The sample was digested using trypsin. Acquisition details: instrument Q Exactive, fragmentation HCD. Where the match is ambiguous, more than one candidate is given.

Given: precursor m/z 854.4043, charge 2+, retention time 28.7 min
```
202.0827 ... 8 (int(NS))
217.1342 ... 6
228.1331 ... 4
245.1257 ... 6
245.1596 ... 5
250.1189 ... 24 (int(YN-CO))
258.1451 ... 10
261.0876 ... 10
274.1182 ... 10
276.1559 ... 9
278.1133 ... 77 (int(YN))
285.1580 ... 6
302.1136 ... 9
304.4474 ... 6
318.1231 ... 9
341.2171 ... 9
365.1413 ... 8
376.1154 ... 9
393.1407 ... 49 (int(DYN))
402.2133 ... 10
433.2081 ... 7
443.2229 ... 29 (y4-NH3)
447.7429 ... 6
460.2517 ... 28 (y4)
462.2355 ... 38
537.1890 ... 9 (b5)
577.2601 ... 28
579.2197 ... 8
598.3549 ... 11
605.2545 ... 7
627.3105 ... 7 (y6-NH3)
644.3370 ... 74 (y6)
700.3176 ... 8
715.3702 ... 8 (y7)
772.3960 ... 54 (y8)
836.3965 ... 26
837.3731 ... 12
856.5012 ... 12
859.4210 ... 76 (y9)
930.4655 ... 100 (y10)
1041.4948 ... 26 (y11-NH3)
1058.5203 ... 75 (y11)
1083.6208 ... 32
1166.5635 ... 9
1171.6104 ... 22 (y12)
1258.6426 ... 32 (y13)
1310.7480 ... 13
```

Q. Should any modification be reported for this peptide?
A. No modification to report.

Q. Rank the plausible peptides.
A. GDYNSLQASGAPSPSTR
Conf.: very high

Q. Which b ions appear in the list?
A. b5.

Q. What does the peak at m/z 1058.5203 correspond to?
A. Peak m/z 1058.5203 -> y11: the last 11 residues (QASGAPSPSTR), charge 1+.

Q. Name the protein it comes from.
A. Nodulin-like domain-containing protein (LMXM_30_0720, E9B1M3), residues 644 to 660.

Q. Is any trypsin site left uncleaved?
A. Missed cleavages: none.